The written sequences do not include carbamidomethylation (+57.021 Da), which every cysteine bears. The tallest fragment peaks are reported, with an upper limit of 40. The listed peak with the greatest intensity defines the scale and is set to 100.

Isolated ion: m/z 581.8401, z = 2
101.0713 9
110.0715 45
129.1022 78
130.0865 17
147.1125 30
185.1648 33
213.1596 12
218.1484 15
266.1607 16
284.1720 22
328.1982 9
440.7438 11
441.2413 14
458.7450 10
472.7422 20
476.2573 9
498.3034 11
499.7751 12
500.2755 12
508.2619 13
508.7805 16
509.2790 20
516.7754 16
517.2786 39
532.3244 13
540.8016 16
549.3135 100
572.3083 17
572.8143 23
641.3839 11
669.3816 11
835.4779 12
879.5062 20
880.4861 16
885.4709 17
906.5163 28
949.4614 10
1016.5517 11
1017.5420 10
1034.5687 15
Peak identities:
mz,ion
101.0713,immonium Q
110.0715,immonium H
129.1022,y1-H2O
130.0865,y1-NH3
147.1125,y1
266.1607,y2-H2O
284.1720,y2
328.1982,b3
498.3034,y4
499.7751,b9-H2O^2+
500.2755,b9-NH3^2+
508.7805,b9^2+
509.2790,y9-NH3^2+
835.4779,y7
879.5062,b8
906.5163,y8
1017.5420,y9-NH3
1034.5687,y9
Potential peptides: {"KQASHLTIHK": "99%"}
Molecular formula: C51H87N17O14; Theoretical neutral mass: 1161.6618 Da; Share of listed intensity explained: 47%; Neutral mass: 1161.666 Da

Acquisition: The sample was sourced from Homo sapiens. Sample conditions: strain: SUP-B15; material: cells; extract: HLA class I bound peptides (immunoprecipitation); method: Q Exactive. The peptide ions were fragmented by HCD.